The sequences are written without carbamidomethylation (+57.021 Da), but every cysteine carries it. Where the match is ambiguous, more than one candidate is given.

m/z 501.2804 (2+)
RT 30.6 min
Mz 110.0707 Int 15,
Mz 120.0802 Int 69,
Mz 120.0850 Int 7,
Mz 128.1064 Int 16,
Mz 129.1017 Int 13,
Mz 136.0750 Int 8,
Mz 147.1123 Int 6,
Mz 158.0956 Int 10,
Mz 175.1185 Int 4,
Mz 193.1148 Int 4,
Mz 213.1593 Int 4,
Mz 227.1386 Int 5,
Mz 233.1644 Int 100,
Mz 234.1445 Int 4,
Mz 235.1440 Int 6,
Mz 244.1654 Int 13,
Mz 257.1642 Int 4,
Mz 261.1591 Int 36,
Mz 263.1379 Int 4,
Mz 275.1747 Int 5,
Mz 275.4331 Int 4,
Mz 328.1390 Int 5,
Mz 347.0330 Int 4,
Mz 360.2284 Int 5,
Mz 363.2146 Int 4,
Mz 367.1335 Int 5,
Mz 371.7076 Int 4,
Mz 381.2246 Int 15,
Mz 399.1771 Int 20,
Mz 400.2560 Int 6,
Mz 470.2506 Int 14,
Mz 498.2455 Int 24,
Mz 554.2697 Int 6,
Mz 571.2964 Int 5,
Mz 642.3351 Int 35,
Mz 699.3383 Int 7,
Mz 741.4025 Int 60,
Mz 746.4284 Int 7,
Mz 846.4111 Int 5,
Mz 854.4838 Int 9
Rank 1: FLVAW(kyn)HPK
ID confidence: 90%
Lower-ranked matches: none close
Modifications: oxidation to kynurenine on W5; Molecular formula: C50H72N12O10; Calculated mass: 1000.5494 Da; Error: -3.2 ppm; Intensity explained: 78%; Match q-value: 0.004; Species: Flavobacterium johnsoniae; Neutral mass: 1000.546 Da
Assignments: a2 (233.1644), imm. F (120.0802), y6 (741.4025), b2 (261.1591), y5 (642.3351), internal VAW(kyn)H (498.2455), internal AW(kyn)H (399.1771), imm. H (110.0707), y3 (381.2246), y1-H2O (129.1017), y2 (244.1654), y7 (854.4838), y1 (147.1123), y4-NH3 (554.2697), internal W(kyn)H (328.1390), y4 (571.2964), y2-NH3 (227.1386), b3 (360.2284), internal LV (213.1593), y3-H2O (363.2146)

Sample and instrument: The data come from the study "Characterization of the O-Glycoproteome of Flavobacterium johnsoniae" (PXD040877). The sample comes from Flavobacterium johnsoniae UW101. Sample details: strain: UW101; extract: SDS-PAGE gel bands, trypsin digest. Digested with trypsin. Instrument for these spectra: Orbitrap Fusion Lumos.